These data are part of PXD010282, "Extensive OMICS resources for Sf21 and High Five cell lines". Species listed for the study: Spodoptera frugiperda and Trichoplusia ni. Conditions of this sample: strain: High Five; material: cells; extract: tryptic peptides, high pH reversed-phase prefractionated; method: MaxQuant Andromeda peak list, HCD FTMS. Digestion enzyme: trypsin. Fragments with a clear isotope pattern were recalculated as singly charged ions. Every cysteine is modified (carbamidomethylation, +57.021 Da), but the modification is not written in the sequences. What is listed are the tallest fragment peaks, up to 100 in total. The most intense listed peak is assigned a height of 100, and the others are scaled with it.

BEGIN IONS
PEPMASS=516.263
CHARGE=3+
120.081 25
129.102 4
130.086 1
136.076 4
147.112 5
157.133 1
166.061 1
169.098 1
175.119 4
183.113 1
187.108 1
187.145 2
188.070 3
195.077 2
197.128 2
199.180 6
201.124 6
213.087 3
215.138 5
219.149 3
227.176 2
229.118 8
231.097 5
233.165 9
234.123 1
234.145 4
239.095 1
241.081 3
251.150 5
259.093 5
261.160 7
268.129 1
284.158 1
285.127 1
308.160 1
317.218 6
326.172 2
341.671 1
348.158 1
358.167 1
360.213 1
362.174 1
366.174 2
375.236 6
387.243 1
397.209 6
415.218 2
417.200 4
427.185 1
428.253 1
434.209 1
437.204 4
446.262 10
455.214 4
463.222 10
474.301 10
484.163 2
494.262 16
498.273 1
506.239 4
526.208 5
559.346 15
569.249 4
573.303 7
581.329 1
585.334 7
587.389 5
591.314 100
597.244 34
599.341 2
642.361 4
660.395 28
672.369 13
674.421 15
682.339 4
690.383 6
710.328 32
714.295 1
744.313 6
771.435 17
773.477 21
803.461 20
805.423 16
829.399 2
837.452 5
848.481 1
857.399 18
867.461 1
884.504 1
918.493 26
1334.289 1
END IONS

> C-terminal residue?
That is lysine (K).

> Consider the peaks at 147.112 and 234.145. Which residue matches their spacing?
Between the peaks lies a gap of 87.033, matching serine (S), for which the residue mass is 87.032.

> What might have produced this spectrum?
IHDCAIFVPPYSK
Reliability: 99%

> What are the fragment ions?
y5	591.314
b5	597.244
b6	710.328
immonium F	120.081
b7	857.399
y4	494.262
y6-H2O	672.369
internal IF-CO	233.165
internal IF	261.160
y5-H2O	573.303
y3	397.209
y6	690.383
b2	251.150
y1	147.112
y7	837.452
b4	526.208
y1-H2O	129.102
a5	569.249
immonium Y	136.076
a6	682.339
y2	234.145
internal HDCA	484.163
internal VP	197.128
b3	366.174
a7	829.399
y1-NH3	130.086
internal PYS	348.158

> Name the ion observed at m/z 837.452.
m/z 837.452 corresponds to y7, i.e. the last 7 residues (FVPPYSK), charge 1+.

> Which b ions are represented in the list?
b2, b3, b4, b5, b6 and b7.

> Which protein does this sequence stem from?
Uncharacterized protein LOC113496472 (LOC113496472, A0A7E5VT48, Trichoplusia ni), residues 55 to 67.

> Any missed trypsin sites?
None present.